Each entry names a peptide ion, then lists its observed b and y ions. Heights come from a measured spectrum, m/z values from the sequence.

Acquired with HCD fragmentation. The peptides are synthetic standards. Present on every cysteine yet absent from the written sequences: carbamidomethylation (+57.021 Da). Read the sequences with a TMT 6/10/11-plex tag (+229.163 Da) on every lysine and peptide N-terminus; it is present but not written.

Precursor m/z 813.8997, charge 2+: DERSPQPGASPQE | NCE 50
148.0604 : 8 <y(1)>
276.1190 : 24 <y(2)>
345.1971 : 100 <b(1)>
373.1718 : 55 <y(3)>
460.2038 : 5 <y(4)>
471.7458 : 23 <b(6)(2+)>
474.2397 : 33 <b(2)>
520.2722 : 11 <b(7)(2+)>
548.7828 : 27 <b(8)(2+)>
584.3014 : 7 <b(9)(2+)>
627.8174 : 2 <b(10)(2+)>
630.3409 : 16 <b(3)>
685.3151 : 6 <y(7)>
717.3729 : 3 <b(4)>
814.4257 : 12 <b(5)>
910.4265 : 2 <y(9)>
942.4843 : 6 <b(6)>
1096.5585 : 3 <b(8)>
1153.5596 : 2 <y(11)>
1282.6022 : 2 <y(12)>

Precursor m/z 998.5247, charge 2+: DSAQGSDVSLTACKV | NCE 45
345.1971 : 100 <b(1)>
432.2292 : 74 <b(2)>
475.3441 : 16 <y(2)>
503.2663 : 48 <b(3)>
631.3249 : 35 <b(4)>
635.3748 : 16 <y(3)>
688.3463 : 16 <b(5)>
706.4119 : 13 <y(4)>
747.3952 : 5 <y(12)(2+)>
775.3784 : 10 <b(6)>
807.4596 : 9 <y(5)>
890.4053 : 66 <b(7)>
989.4737 : 10 <b(8)>
1007.5757 : 4 <y(7)>
1076.5057 : 12 <b(9)>

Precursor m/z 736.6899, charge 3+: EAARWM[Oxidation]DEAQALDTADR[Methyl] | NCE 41
189.1346 : 100 <y(1)>
304.1616 : 4 <y(2)>
329.1977 : 25 <b(4)(2+)>
359.2128 : 17 <b(1)>
375.1987 : 7 <y(3)>
422.2374 : 2 <b(5)(2+)>
430.2499 : 15 <b(2)>
476.2463 : 56 <y(4)>
501.2870 : 19 <b(3)>
553.2686 : 3 <b(7)(2+)>
591.2733 : 12 <y(5)>
617.7899 : 2 <b(8)(2+)>
653.3084 : 3 <b(9)(2+)>
657.3881 : 3 <b(4)>
704.3574 : 10 <y(6)>
717.3377 : 3 <b(10)(2+)>
752.8563 : 2 <b(11)(2+)>
775.3945 : 11 <y(7)>
843.4675 : 1 <b(5)>
903.4531 : 4 <y(8)>
974.4902 : 7 <y(9)>
1103.5327 : 6 <y(10)>
1105.5298 : 2 <b(7)>
1218.5597 : 3 <y(11)>

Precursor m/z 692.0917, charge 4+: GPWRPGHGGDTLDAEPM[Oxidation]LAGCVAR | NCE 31
175.1190 : 4 <y(1)>
246.1561 : 2 <y(2)>
345.2245 : 1 <y(3)>
447.2202 : 1 <y(8)(2+)>
449.8967 : 3 <b(11)(3+)>
495.7466 : 73 <y(9)(2+)>
505.2551 : 3 <y(4)>
509.2826 : 1 <b(7)(2+)>
525.9337 : 25 <b(13)(3+)>
549.6127 : 6 <b(14)(3+)>
562.2766 : 22 <y(5)>
592.6270 : 4 <b(15)(3+)>
623.8176 : 12 <b(10)(2+)>
624.9778 : 3 <b(16)(3+)>
633.3137 : 24 <y(6)>
673.9897 : 2 <b(17)(3+)>
674.3414 : 11 <b(11)(2+)>
726.4249 : 1 <b(4)>
730.8834 : 9 <b(12)(2+)>
746.3978 : 23 <y(7)>
788.3969 : 52 <b(13)(2+)>
823.9155 : 32 <b(14)(2+)>
888.4368 : 100 <b(15)(2+)>
893.4332 : 6 <y(8)>
990.4860 : 21 <y(9)>
1010.4808 : 3 <b(17)(2+)>

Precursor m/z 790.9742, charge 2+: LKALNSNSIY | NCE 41
182.0812 : 5 <y(1)>
295.1652 : 3 <y(2)>
343.2543 : 14 <b(1)>
499.8418 : 62 <b(5)(2+)>
543.3578 : 48 <b(6)(2+)>
600.3793 : 100 <b(7)(2+)>
643.8953 : 26 <b(8)(2+)>
700.5121 : 23 <b(2)>
771.5493 : 19 <b(3)>
884.6334 : 10 <b(4)>
998.6763 : 16 <b(5)>
1199.7512 : 11 <b(7)>
1238.6942 : 1 <y(9)>
1286.7832 : 2 <b(8)>